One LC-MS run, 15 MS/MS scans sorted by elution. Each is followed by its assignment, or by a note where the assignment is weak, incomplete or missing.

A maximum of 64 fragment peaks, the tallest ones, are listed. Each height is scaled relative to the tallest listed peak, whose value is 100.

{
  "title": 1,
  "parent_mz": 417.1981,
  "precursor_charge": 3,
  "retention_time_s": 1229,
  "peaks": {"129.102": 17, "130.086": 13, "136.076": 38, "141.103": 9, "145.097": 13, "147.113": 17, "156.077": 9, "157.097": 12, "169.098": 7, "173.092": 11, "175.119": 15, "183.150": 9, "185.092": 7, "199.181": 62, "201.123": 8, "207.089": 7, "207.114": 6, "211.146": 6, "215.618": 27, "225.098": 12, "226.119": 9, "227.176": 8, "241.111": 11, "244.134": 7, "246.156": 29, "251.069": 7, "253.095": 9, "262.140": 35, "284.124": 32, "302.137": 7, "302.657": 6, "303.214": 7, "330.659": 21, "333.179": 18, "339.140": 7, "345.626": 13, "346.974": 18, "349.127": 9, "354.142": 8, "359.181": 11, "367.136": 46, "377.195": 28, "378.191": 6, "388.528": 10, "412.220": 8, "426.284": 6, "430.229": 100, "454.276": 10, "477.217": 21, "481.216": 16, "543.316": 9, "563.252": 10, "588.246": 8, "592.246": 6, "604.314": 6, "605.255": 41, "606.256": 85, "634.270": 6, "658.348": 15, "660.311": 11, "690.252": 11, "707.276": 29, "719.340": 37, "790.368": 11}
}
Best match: N[Deamidated]HNPQDLPADK
Estimated confidence: 90%
Runners-up: NHN[Deamidated]PQDLPADK (confidence 5%)
The peaks do not settle the modification site.
Formula: C52H80N16O20
Calculated mass: 1248.5735 Da
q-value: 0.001
Source protein: chitinase (AO090003000680, Q2UKT7)
Location: 58-68
Fragment annotation (first sequence):
y1+ 147.113
y2+ 262.140
y3+ 333.179
y4+ 430.229
y4++ 215.618
y5+ 543.316
y6+ 658.348
b2+ 253.095
b3+ 367.136
b5+ 592.246
b6+ 707.276
b6++ 354.142
y1-H2O+ 129.102
y1-NH3+ 130.086
y4-H2O+ 412.220
b3-H2O+ 349.127
b6-NH3+ 690.252
b6-NH3++ 345.626
a2+ 225.098
a3+ 339.140
PAD internal 284.124

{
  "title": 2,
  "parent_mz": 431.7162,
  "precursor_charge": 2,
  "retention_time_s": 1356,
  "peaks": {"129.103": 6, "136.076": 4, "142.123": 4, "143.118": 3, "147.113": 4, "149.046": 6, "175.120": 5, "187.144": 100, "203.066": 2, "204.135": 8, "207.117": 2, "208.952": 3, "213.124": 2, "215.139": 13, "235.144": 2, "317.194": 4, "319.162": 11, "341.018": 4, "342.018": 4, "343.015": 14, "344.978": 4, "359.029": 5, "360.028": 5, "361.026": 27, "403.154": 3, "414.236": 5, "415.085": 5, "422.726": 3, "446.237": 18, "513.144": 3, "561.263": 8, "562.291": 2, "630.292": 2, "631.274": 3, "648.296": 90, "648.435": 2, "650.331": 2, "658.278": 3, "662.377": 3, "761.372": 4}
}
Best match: TISDEAAR
Estimated confidence: 99%
Formula: C34H59N11O15
Calculated mass: 861.4192 Da
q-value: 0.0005
Source protein: Cell wall mannoprotein 1 (AO090023000804, Q2UGK8)
Location: 207-214
Fragment annotation:
y1+ 175.120
y3+ 317.194
y4+ 446.237
y5+ 561.263
y6+ 648.296
b2+ 215.139
y6-NH3+ 631.274
a2+ 187.144
SD internal 203.066

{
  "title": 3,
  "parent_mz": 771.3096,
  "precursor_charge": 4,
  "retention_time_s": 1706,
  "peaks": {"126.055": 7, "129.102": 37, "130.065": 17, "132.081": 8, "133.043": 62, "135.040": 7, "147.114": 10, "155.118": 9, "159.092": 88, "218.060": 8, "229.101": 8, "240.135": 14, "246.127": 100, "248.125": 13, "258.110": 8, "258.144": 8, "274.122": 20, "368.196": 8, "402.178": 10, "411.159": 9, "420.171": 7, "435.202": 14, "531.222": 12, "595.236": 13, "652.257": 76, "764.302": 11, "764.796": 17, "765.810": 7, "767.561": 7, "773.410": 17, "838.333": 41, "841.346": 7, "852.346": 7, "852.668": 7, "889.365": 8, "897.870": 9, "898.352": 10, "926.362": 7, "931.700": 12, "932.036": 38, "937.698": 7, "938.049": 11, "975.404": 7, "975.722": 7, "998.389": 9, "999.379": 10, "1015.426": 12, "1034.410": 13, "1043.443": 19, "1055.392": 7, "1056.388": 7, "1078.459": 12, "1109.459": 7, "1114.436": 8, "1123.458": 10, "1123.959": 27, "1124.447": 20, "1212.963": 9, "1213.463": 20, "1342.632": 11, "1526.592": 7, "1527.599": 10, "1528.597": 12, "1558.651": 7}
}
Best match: C[Carbamidomethyl]LQEKPTC[Carbamidomethyl]ASDEHPTGSEGC[Carbamidomethyl]WGC[Carbamidomethyl]C[Carbamidomethyl]QK
Estimated confidence: 90%
Formula: C122H188N38O46S5
Calculated mass: 3081.2143 Da
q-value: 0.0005
Source protein: AsorizinA (oeiA, A0A0H5BJN0)
Location: 115-140
Fragment annotation:
y1+ 147.114
y3+ 435.202
y4+ 595.236
y5+ 652.257
y6+ 838.333
y8+ 1055.392
y13+ 1526.592
b2+ 274.122
b3+ 402.178
b4+ 531.222
y1-H2O+ 129.102
y2-NH3+ 258.144
y6-NH3++ 411.159
b16-NH3++ 897.870
b19-NH3++ 1034.410
b20-NH3++ 1114.436
a1+ 133.043
a2+ 246.127
GC[Carbamidomethyl] internal 218.060
QE internal 258.110
imm W 159.092
y8+ M+1 1056.388
y13+ M+1 1527.599
y13+ M+2 1528.597

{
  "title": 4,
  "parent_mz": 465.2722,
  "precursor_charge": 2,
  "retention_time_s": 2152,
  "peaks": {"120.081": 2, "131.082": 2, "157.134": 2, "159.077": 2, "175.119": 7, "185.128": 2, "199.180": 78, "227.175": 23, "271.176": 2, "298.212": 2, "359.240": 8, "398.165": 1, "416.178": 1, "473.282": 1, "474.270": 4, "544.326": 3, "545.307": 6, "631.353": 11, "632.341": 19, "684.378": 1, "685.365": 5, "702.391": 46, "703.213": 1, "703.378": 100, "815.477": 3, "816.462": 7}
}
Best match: LIASAN[Deamidated]AIR
Estimated confidence: 98%
Formula: C40H72N12O13
Calculated mass: 928.5342 Da
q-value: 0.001
Fragment annotation:
y1+ 175.119
y3+ 359.240
y4+ 474.270
y5+ 545.307
y6+ 632.341
y7+ 703.378
y8+ 816.462
b2+ 227.175
b3+ 298.212
y2-NH3+ 271.176
y7-H2O+ 685.365
a2+ 199.180
AS-CO internal 131.082
IA-CO internal 157.134
AS internal 159.077
IA internal 185.128

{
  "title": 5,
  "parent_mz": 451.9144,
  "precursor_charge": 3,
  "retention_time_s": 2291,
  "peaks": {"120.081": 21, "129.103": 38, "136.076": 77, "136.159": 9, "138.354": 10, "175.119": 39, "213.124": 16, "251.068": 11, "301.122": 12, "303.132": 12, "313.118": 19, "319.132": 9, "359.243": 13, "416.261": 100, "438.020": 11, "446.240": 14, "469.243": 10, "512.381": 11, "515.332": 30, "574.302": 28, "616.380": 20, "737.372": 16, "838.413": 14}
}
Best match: GGYKPAYTVGLAR with an M+1 precursor
Estimated confidence: 99%
Formula: C62H97N17O17
Calculated mass: 1351.7248 Da
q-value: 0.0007
Source protein: DNA, SC001 (AO090001000617, Q2UMU8)
Location: 326-338
Fragment annotation:
y1+ 175.119
y3+ 359.243
y4+ 416.261
y5+ 515.332
y6+ 616.380
b6+ 574.302
b7+ 737.372
b8+ 838.413
b9++ 469.243
GYKP internal 446.240
imm Y 136.076

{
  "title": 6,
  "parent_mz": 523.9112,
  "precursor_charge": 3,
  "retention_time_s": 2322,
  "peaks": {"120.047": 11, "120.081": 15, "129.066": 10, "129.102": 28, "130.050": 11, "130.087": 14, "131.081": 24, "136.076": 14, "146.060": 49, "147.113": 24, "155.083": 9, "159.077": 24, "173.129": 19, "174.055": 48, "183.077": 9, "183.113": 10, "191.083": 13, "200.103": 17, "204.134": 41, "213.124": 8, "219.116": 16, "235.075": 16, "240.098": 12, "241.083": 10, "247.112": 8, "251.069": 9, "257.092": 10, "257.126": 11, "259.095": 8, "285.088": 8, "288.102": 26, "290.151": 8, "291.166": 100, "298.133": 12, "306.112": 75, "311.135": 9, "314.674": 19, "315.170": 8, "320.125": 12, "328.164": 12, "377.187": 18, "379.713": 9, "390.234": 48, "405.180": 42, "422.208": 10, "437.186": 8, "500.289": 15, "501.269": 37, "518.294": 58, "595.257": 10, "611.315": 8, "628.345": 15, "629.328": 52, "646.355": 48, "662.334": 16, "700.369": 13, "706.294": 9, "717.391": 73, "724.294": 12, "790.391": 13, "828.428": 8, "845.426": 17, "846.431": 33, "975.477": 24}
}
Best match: ASM[Oxidation]VW[Trp->Kynurenin]EEAQQVSGK
Estimated confidence: 90%
Formula: C65H104N18O25S
Calculated mass: 1568.7141 Da
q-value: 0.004
Source protein: Catalase B (catB, Q877A8)
Location: 273-286
Fragment annotation:
y1+ 147.113
y2+ 204.134
y3+ 291.166
y4+ 390.234
y5+ 518.294
y6+ 646.355
y7+ 717.391
y8+ 846.431
y9+ 975.477
y11+++ 422.208
b2+ 159.077
b3+ 306.112
b4+ 405.180
b5+ 595.257
b6+ 724.294
y1-H2O+ 129.102
y1-NH3+ 130.087
y5-H2O+ 500.289
y5-NH3+ 501.269
y6-H2O+ 628.345
y6-NH3+ 629.328
y6-H2O++ 314.674
y6-NH3++ 315.170
y7-NH3+ 700.369
y8-H2O+ 828.428
b3-H2O+ 288.102
b6-H2O+ 706.294
a2+ 131.081
a4+ 377.187
AQ internal 200.103
M[Oxidation]V-CO internal 219.116
SM[Oxidation] internal 235.075
EE-H2O internal 241.083
M[Oxidation]V internal 247.112
QQ internal 257.126
EE internal 259.095
VW[Trp->Kynurenin] internal 290.151
W[Trp->Kynurenin]E internal 320.125
AQQ internal 328.164
M[Oxidation]VW[Trp->Kynurenin] internal 437.186

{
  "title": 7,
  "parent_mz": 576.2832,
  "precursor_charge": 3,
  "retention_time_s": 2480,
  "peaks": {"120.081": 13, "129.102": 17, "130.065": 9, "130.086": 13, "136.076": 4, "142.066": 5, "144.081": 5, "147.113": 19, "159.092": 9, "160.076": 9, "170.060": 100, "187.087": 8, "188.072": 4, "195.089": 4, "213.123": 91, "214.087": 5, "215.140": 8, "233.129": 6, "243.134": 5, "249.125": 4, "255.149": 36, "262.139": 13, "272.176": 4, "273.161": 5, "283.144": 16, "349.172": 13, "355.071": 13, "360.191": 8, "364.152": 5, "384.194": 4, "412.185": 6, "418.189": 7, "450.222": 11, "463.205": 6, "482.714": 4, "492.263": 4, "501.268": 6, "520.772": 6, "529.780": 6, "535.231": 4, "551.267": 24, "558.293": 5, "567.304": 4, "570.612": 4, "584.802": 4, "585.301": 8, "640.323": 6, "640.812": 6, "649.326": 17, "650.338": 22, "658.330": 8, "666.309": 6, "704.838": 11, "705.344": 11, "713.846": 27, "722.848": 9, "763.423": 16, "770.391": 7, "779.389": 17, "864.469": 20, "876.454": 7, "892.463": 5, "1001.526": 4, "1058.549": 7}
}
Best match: no peptide assigned

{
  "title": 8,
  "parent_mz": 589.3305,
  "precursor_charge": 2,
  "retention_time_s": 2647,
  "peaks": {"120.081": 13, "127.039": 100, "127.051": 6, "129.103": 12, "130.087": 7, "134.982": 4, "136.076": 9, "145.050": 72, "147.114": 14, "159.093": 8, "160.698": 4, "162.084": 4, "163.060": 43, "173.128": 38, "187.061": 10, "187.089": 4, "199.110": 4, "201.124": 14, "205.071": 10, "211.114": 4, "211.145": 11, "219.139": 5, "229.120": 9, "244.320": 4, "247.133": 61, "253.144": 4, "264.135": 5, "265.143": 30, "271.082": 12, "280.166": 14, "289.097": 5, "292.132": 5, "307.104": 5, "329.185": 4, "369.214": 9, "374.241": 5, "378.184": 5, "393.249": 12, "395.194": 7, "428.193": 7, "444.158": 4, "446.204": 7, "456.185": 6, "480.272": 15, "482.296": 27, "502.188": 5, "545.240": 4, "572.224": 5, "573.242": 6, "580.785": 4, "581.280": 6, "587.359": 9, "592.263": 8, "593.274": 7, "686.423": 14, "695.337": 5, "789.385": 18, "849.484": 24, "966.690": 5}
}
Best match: SLQYVNVQVK
Estimated confidence: 90%
Formula: C53H88N14O16
Calculated mass: 1176.6503 Da
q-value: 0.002
Source protein: Beta-hexosaminidase (AO090005000639, Q2URY6)
Location: 105-114
Fragment annotation:
y1+ 147.114
y3+ 374.241
y5+ 587.359
y6+ 686.423
y7+ 849.484
b2+ 201.124
b3+ 329.185
y1-H2O+ 129.103
y1-NH3+ 130.087
a2+ 173.128
imm Y 136.076

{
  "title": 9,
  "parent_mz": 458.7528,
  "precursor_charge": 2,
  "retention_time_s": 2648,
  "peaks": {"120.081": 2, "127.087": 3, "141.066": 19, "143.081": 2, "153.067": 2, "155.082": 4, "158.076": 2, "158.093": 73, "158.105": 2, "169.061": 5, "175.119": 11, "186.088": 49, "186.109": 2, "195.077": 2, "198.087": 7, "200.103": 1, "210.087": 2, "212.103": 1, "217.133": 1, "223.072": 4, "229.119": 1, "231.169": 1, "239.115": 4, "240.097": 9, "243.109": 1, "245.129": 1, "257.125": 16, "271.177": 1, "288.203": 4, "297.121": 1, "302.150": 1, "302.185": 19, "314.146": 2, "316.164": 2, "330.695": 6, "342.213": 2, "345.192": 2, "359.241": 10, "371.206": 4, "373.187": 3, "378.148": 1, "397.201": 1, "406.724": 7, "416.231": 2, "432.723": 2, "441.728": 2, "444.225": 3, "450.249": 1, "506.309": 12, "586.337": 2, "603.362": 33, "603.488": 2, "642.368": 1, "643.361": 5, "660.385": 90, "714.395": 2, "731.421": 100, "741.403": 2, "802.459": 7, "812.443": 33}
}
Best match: NAAGPFAIR
Estimated confidence: 99%
Formula: C41H65N13O11
Calculated mass: 915.4926 Da
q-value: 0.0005
Source protein: DNA, SC012 (AO090012000708, Q2UC76)
Location: 145-153
Fragment annotation:
y1+ 175.119
y2+ 288.203
y3+ 359.241
y4+ 506.309
y5+ 603.362
y5++ 302.185
y6+ 660.385
y6++ 330.695
y7+ 731.421
y8+ 802.459
b2+ 186.088
b3+ 257.125
b4+ 314.146
y2-NH3+ 271.177
y3-NH3+ 342.213
y5-NH3+ 586.337
y6-NH3+ 643.361
y7-NH3+ 714.395
b2-NH3+ 169.061
b3-H2O+ 239.115
b3-NH3+ 240.097
b4-NH3+ 297.121
a2+ 158.093
GP-CO internal 127.087
AA internal 143.081
GP internal 155.082
AAG internal 200.103
PF-CO internal 217.133
PF internal 245.129
GPF internal 302.150
PFA internal 316.164
AGPF internal 373.187
imm F 120.081

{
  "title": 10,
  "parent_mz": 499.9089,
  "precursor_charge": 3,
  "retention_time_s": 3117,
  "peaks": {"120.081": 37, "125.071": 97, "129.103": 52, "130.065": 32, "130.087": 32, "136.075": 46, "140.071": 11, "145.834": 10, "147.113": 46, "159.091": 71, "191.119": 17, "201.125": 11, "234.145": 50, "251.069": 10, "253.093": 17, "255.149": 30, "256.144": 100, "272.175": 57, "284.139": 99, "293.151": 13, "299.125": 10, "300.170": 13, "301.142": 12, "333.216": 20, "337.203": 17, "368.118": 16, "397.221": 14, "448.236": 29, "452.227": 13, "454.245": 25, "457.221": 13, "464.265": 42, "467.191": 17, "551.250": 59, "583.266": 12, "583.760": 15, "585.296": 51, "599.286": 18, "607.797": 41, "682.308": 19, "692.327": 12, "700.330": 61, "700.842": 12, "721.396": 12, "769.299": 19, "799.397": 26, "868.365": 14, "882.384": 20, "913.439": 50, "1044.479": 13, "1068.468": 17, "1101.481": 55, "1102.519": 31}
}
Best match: PWLGMNVDHDVSK
Estimated confidence: 99%
Formula: C66H100N18O20S
Calculated mass: 1496.7082 Da
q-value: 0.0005
Source protein: DNA, SC005 (AO090005000386, Q2USK9)
Location: 129-141
Fragment annotation:
y1+ 147.113
y2+ 234.145
y3+ 333.216
y4+ 448.236
y5++ 293.151
y6+ 700.330
y7+ 799.397
y8++ 457.221
y9+ 1044.479
y10+ 1101.481
y10++ 551.250
y11++ 607.797
y12++ 700.842
b2+ 284.139
b3+ 397.221
b4+ 454.245
b5+ 585.296
b8+ 913.439
b10++ 583.266
y1-H2O+ 129.103
y1-NH3+ 130.087
y11-NH3++ 599.286
y12-NH3++ 692.327
b6-NH3+ 682.308
a2+ 256.144
DH internal 253.093
WL-CO internal 272.175
WL internal 300.170
DHD internal 368.118
VDHD internal 467.191
imm W 159.091

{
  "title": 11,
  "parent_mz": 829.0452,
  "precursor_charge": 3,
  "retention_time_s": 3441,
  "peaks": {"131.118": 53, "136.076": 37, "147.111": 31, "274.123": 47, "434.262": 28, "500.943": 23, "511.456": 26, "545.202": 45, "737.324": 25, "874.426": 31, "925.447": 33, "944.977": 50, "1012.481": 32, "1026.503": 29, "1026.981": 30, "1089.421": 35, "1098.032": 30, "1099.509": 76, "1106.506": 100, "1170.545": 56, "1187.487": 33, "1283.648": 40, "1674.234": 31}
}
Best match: LC[Carbamidomethyl]C[Carbamidomethyl]YAAQEALLASSDSTSTSSIK with a sodium ion in place of a proton (+21.982 Da) (unlocalised)
Estimated confidence: 90%
Source protein: DNA, SC102 (AO090102000599, Q2U9Z9)
Location: 335-357
Fragment annotation:
y1+ 147.111
y4+ 434.262
y9+ 925.447
y10+ 1012.481
y11+ 1099.509
y12+ 1170.545
y13+ 1283.648
y19++ 944.977
y20++ 1026.503
y21++ 1106.506
b2+ 274.123
b9+ 1089.421
imm Y 136.076

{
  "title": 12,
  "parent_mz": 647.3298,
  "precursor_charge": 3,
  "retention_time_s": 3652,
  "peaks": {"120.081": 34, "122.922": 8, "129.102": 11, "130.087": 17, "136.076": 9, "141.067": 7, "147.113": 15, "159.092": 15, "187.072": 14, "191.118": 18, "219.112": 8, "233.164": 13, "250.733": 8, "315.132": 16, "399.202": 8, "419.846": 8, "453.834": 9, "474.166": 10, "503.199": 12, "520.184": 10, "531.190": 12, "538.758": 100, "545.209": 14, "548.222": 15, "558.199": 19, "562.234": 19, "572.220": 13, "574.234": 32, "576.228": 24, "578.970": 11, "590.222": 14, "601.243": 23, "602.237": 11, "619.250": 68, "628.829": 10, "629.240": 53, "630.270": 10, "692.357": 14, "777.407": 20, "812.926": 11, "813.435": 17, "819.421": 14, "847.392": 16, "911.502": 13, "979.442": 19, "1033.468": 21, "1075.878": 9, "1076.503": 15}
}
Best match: ADQAGLQC[Carbamidomethyl]ALHAIGDATVK with an M+1 precursor
Estimated confidence: 90%
Formula: C81H135N25O28S
Calculated mass: 1937.9629 Da
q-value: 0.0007
Source protein: DNA, SC026 (AO090026000292, Q2UF98)
Location: 326-344
Fragment annotation:
y1+ 147.113
y9+ 911.502
y13++ 692.357
y15++ 777.407
y16++ 812.926
b2+ 187.072
b3+ 315.132
b17++ 847.392
y1-H2O+ 129.102
y1-NH3+ 130.087
y16++ M+1 813.435

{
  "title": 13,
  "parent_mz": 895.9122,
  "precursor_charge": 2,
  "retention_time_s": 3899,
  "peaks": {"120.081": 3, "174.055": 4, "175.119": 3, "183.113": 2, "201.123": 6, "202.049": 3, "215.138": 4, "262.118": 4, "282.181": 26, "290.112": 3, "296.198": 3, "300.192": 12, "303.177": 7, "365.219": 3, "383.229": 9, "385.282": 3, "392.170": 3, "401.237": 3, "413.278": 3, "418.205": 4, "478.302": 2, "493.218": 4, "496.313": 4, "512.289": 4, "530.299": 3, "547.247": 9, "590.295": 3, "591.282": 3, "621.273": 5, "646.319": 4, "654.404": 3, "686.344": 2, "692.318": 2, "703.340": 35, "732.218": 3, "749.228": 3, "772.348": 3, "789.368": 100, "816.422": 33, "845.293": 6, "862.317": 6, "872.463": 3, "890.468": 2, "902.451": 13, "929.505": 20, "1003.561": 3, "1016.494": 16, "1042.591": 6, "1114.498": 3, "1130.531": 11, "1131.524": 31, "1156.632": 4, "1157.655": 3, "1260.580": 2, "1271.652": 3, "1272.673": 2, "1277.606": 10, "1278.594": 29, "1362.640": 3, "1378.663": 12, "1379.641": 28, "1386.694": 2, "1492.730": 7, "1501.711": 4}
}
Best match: W[Dioxidation]ADDDNLIIGVEDAGR
Estimated confidence: 90%
Formula: C75H115N21O30
Calculated mass: 1789.8119 Da
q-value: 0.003
Source protein: Dipeptidyl-peptidase 5 (AO090011000795-A, Q9Y8E3)
Location: 350-365
Fragment annotation:
y1+ 175.119
y3+ 303.177
y4+ 418.205
y5+ 547.247
y6+ 646.319
y7+ 703.340
y8+ 816.422
y9+ 929.505
y10+ 1042.591
y11+ 1156.632
y12+ 1271.652
y13+ 1386.694
y14+ 1501.711
b2+ 290.112
b6+ 749.228
b7+ 862.317
b6-NH3+ 732.218
b7-NH3+ 845.293
a2+ 262.118

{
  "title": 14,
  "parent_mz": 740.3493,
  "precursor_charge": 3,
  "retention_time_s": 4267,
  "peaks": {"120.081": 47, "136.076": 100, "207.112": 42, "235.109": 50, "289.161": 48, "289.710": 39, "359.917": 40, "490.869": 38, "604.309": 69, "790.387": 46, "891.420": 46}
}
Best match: AYVASDSELEYVTWTVDNR with an M+1 precursor
Estimated confidence: 90%
Formula: C98H144N24O35
Calculated mass: 2217.0226 Da
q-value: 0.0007
Source protein: Dipeptidyl peptidase 4 (dpp4, Q2UH35)
Location: 551-569
Fragment annotation:
y2+ 289.161
y5+ 604.309
y6+ 790.387
y7+ 891.420
b2+ 235.109
a2+ 207.112
imm Y 136.076

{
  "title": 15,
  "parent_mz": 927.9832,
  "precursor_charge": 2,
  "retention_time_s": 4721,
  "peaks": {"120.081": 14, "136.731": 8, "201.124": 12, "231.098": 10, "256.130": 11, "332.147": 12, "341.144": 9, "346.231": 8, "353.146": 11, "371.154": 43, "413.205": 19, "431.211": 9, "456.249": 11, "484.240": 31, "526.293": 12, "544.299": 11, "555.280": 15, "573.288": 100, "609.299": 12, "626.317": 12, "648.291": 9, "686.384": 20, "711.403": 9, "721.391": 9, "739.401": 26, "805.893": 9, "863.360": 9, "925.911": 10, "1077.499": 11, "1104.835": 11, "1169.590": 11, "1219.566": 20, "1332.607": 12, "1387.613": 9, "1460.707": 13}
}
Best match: TETVLPENTLALPGTDLA
Estimated confidence: 90%
Formula: C81H135N19O30
Calculated mass: 1853.9622 Da
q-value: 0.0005
Source protein: SspA (sspA, C5H8J4)
Location: 159-176
Fragment annotation:
y6+ 573.288
y7+ 686.384
b2+ 231.098
b3+ 332.147
b4+ 431.211
b5+ 544.299
b11+ 1169.590
y6-H2O+ 555.280
y8-H2O+ 739.401
b4-H2O+ 413.205
b5-H2O+ 526.293
TV internal 201.124
PGT internal 256.130
PEN internal 341.144
PGTD internal 371.154
PGTDL internal 484.240
PENTLA internal 626.317

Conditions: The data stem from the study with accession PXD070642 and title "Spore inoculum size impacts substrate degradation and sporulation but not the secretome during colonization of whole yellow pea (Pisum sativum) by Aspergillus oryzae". The study covers Lathyrus oleraceus and Aspergillus oryzae RIB40. Sample details: material: aqueous extract of colonized pea; time: 7 days; medium: whole yellow pea (solid-state fermentation). enzyme=trypsin. The data come from Orbitrap Exploris 480.